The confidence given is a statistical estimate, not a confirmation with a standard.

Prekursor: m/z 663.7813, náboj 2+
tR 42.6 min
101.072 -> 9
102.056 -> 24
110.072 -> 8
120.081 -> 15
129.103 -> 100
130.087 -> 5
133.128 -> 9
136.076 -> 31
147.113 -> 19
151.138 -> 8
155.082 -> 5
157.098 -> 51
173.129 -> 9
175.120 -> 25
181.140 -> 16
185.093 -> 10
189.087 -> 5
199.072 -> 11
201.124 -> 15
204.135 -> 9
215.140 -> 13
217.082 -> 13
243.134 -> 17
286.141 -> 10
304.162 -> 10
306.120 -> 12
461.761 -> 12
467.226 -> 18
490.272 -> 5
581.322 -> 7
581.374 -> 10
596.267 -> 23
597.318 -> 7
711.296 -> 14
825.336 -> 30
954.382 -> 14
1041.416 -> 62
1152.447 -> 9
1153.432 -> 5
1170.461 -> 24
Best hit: (carb)-LESENDEYER
Confidence in the match: 99%
Formula: C53H79N15O25
Theoretical neutral mass: 1325.5372 Da
Precursor error: +8.2 ppm
Bond coverage: 9 of 9
Source protein: Pre-mRNA-processing factor 6 (PRPF6, O94906)
Measured neutral mass: 1325.548 Da
Identified fragments:
y1 175.120
y2 304.162
y3 467.226
y4 596.267
y5 711.296
y6 825.336
y7 954.382
y8 1041.416
y9 1170.461
b1 157.098
b2 286.141
y9-NH3 1153.432
a1 129.103
internal-ES-CO 189.087
internal-ES-H2O 199.072
internal-ES 217.082
imm. E 102.056
imm. Y 136.076

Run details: The sample analysed here came from Homo sapiens. Conditions of this sample: material: T lymphocyte nuclei; extract: TiO2 phosphopeptide enrichment; silac mix: resting vs IL-2 stimulated 5 min. Protein digestion was performed with trypsin. Fragmentation was done with HCD.